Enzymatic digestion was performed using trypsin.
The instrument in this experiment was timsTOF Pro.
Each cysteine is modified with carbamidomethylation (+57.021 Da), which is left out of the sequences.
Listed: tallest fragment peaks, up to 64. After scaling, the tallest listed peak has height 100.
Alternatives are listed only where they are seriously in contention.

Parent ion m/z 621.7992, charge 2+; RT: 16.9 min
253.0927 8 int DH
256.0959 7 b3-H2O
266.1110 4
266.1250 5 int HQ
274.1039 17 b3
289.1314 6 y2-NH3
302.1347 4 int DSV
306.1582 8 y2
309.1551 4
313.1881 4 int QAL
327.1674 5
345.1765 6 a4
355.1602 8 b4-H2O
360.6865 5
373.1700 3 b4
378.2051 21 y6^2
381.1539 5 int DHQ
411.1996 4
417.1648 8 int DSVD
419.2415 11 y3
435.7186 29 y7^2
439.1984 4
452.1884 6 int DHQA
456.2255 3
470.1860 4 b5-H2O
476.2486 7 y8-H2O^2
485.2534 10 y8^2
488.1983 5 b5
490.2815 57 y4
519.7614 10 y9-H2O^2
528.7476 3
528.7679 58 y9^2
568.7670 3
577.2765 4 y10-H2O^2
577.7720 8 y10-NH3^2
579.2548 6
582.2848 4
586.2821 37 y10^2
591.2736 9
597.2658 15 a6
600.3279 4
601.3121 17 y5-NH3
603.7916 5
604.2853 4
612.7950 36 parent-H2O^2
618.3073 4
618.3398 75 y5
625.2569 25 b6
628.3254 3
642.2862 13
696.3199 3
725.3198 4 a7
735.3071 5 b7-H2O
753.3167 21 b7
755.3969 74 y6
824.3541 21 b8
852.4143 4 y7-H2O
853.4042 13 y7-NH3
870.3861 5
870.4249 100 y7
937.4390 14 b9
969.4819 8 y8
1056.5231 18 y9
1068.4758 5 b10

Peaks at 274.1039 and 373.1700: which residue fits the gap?
The gap equals 99.0661 and corresponds to valine (V), which has a residue mass of 99.0684.

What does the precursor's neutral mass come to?
The neutral mass is 1241.584 Da, from (m/z − 1.00728) × 2.

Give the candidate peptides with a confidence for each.
- ADSVDHQALMR, near certain, 99%